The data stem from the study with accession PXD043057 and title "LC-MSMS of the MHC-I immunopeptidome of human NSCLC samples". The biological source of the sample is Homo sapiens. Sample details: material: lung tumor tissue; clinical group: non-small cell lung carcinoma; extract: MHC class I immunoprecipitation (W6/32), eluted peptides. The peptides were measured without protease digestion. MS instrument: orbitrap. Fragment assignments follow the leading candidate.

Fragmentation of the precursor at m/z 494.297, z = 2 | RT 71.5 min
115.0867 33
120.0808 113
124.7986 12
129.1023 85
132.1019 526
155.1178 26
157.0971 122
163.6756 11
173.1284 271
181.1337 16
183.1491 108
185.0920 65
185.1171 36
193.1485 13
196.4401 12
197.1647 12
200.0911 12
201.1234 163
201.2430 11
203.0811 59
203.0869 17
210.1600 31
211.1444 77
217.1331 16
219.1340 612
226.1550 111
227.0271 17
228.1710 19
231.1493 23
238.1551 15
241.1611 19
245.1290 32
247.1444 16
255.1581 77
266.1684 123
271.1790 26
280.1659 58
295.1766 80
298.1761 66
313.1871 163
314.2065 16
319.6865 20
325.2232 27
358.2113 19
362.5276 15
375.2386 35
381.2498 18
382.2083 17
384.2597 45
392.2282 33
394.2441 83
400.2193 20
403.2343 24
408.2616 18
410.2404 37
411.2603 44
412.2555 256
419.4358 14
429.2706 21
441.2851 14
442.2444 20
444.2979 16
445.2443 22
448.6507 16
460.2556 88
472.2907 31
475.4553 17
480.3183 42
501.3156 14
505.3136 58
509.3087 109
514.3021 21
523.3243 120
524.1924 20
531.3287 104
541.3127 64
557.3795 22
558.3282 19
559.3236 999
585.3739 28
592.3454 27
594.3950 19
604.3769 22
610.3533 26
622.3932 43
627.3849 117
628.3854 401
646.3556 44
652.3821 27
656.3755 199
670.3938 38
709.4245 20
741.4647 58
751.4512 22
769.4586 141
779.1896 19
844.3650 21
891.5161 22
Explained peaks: b5 559.3236 | y2 219.1340 | y1 132.1019 | a6 628.3854 | b4 412.2555 | b6 656.3755 | b3 313.1871 | y2-H2O 201.1234 | b7 769.4586 | a2 157.0971 | F immonium 120.0808 | PK internal 226.1550 | PL-CO internal 183.1491 | a5 531.3287 | b4-H2O 394.2441 | b3-H2O 295.1766 | PL internal 211.1444 | PLS internal 298.1761 | b2 185.0920 | b5-H2O 541.3127 | b5++ 280.1659 | a7 741.4647 | a4 384.2597 | y4-H2O 411.2603 | KVF internal 375.2386 | FP internal 245.1290 | PKVF internal 472.2907 | PKV internal 325.2232 | FPLS internal 445.2443 | b7-H2O 751.4512 | y4 429.2706 | b6-H2O++ 319.6865 | y5-H2O 558.3282 | KV internal 228.1710 | FPL internal 358.2113 | y3-H2O 314.2065 | VF internal 247.1444 | FP-CO internal 217.1331
Proposed peptide: SPKVFPLSL (99%)
Modified residues: none; Formula: C48H78N10O12; Theoretical neutral mass: 986.5801 Da; Bond coverage: 7 of 8; Measured neutral mass: 986.579 Da